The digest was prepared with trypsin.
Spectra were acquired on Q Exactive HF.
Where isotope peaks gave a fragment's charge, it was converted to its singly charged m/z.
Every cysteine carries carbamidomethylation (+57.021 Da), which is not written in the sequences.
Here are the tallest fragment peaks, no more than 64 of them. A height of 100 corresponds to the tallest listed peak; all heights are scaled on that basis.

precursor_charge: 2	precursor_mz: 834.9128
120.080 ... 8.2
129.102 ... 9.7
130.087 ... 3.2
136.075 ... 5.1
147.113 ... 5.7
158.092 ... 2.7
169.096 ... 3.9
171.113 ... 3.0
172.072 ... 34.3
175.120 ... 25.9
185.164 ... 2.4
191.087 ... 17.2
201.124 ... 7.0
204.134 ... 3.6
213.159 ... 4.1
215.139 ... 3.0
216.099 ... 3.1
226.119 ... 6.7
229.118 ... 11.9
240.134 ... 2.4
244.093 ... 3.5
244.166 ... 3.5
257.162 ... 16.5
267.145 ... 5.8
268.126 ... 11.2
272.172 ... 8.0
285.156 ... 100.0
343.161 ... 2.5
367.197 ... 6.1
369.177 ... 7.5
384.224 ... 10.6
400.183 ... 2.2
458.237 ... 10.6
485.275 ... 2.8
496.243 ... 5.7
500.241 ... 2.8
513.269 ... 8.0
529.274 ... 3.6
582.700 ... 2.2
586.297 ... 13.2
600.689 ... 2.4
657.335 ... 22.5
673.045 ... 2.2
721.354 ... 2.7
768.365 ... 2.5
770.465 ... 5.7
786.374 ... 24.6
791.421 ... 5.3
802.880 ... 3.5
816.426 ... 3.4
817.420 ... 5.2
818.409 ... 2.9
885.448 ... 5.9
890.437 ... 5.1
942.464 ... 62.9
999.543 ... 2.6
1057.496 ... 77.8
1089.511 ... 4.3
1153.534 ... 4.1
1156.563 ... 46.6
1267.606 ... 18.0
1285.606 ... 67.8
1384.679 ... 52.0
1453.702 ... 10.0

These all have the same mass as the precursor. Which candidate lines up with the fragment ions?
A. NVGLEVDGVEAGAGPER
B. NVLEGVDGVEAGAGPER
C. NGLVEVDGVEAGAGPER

C (NGLVEVDGVEAGAGPER). Looking at matched b and y ions, we get 13 for A, 11 for B and 16 for C.

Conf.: 0.99
Annotation: [(285.156, "b3"), (1057.496, "y11"), (1285.606, "y13"), (942.464, "y10"), (1384.679, "y14"), (1156.563, "y12"), (172.072, "b2"), (175.120, "y1"), (786.374, "y8"), (657.335, "y7"), (1267.606, "y13-H2O"), (257.162, "a3"), (586.297, "y6"), (229.118, "internal VE"), (268.126, "b3-NH3"), (458.237, "y4"), (384.224, "b4"), (513.269, "b5"), (201.124, "internal VE-CO"), (226.119, "internal AGP"), (367.197, "b4-NH3"), (885.448, "y9"), (267.145, "b3-H2O"), (496.243, "b5-NH3"), (213.159, "internal LV"), (529.274, "y5"), (171.113, "internal GL"), (485.275, "a5"), (158.092, "y1-NH3"), (768.365, "y8-H2O"), (185.164, "internal LV-CO")]